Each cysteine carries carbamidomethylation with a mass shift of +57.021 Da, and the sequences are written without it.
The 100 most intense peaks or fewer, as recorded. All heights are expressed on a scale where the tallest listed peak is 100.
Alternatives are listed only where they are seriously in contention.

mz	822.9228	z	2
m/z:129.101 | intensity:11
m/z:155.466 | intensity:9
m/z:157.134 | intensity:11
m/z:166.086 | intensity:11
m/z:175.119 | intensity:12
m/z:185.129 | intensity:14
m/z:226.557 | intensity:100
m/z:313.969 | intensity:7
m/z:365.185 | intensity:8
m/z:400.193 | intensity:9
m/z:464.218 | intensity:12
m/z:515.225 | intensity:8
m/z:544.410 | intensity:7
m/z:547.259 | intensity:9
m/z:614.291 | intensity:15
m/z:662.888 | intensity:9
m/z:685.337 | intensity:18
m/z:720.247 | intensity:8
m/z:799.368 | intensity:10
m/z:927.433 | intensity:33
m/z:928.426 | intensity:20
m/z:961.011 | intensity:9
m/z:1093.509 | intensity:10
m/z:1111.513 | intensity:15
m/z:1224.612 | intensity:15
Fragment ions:
166.086 y1
515.225 b4
614.291 b5
685.337 b6
799.368 b7
400.193 b7^2
927.433 b8
464.218 b8^2
1111.513 b10
1224.612 b11
1093.509 b10-18
547.259 b10-18^2
157.134 internal-IA-28
185.129 internal-IA
Best candidate: HFETVANQPSLIAAF
Conf.: firm
PTMs: none
Molecular formula: C76H113N19O22
Theoretical neutral mass: 1643.8308 Da
Precursor mass error: +0.2 ppm
From protein: Elongation factor 1-gamma (FOMPIDRAFT_1025472, S8DUG1)
Residues: 193-207
Neutral mass: 1643.831 Da
Cleavage: one end was not made by the enzyme

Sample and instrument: Source species: Fomitopsis pinicola. Enzyme used for proteolysis: trypsin. Instrument for these spectra: Orbitrap Exploris 480.